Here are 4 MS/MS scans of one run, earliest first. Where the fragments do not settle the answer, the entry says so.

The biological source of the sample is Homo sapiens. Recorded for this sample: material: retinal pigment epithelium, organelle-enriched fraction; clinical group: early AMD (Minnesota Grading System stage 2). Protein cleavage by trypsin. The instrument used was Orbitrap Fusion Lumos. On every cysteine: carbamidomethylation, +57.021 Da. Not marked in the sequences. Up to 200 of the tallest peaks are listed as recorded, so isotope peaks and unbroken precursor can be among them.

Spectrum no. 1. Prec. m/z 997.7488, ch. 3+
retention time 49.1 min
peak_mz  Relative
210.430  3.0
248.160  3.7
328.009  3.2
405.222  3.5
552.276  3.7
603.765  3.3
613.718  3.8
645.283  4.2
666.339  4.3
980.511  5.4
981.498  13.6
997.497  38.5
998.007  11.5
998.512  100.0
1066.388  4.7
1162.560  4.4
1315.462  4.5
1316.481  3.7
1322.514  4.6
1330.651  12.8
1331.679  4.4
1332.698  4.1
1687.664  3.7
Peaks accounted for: y2 248.160 | b10-H2O^2+ 613.718 | y9-H2O 981.498 | b9-H2O 1066.388 | y10 1162.560 | b11 1315.462 | y12 1330.651
Peptide matches:
* CSGFHSCFTCACGQPAYAHDTVVETK isolated at M+1 - weak, 60%

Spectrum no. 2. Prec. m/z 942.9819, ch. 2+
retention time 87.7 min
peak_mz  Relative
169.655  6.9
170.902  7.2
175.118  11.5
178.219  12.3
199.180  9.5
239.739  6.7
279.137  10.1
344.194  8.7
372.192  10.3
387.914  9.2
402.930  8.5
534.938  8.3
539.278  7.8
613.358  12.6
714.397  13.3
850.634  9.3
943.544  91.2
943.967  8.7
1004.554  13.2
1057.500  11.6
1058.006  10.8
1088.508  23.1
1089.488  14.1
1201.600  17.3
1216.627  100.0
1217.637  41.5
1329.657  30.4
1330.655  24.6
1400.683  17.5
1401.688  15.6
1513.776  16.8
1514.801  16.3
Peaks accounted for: y1 175.118 | a5 344.194 | b5 372.192 | y5 613.358 | y9 1088.508 | y10 1201.600 | y12 1329.657 | y12 isotope 1330.655 | y13 1400.683 | y13 isotope 1401.688 | y14 1513.776
Peptide matches:
* SAGGVLAGALCNSNPELVR - strong, 90%
Modified residues: only the fixed ones | Termini: one end was not made by the enzyme

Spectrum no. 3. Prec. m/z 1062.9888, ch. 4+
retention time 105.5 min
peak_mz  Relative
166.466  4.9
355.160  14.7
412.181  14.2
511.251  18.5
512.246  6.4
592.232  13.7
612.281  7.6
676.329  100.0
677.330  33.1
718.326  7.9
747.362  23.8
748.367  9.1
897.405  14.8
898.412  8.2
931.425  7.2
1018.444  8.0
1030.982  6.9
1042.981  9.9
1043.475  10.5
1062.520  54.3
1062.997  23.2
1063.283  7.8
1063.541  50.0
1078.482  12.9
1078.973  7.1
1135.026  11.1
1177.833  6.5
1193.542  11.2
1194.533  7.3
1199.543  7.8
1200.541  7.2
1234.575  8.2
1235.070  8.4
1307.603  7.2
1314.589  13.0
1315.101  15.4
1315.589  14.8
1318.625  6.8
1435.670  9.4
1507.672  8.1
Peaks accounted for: y4 592.232 | b12^2+ 718.326 | y7 931.425 | y8 1018.444 | b10 1193.542 | y22^2+ 1234.575 | y22^2+ isotope 1235.070 | y23^2+ 1314.589 | y23^2+ isotope 1315.101 | b12 1435.670
Peptide matches:
* KFESINDETELEALCAEIASQHLATESPDSPNKPCCR isolated at M+2 - weak, 60%

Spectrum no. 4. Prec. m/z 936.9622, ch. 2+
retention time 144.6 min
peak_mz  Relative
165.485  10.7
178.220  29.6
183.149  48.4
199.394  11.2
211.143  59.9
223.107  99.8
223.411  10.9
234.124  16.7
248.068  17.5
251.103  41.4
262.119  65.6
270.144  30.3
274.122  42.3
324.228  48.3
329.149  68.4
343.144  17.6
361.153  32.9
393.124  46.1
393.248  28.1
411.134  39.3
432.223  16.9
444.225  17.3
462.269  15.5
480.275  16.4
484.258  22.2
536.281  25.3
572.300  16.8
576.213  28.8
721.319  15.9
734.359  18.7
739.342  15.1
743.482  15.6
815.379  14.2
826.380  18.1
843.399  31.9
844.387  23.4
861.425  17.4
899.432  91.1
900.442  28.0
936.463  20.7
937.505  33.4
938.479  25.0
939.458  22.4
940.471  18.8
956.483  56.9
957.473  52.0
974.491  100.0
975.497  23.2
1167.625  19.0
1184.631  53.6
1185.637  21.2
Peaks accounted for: IP-CO internal 183.149 | IP internal 211.143 | SY-CO internal 223.107 | a2 234.124 | CS internal 248.068 | SY internal 251.103 | b2 262.119 | LC internal 274.122 | IPI internal 324.228 | y2 329.149 | LCS-H2O internal 343.144 | LCS internal 361.153 | CSY-H2O internal 393.124 | CSY internal 411.134 | b4 432.223 | PILC internal 484.258 | y4 576.213 | b9-H2O 843.399 | b9-NH3 844.387 | y7 899.432 | y7 isotope 900.442 | b10-H2O 956.483 | b10-NH3 957.473 | b10 974.491 | b10 isotope 975.497 | b12 1184.631 | b12 isotope 1185.637
Peptide matches:
* FNIGGPTSSIPILCSYF - strong, 90%
Modified residues: only the fixed ones | Termini: one end was not made by the enzyme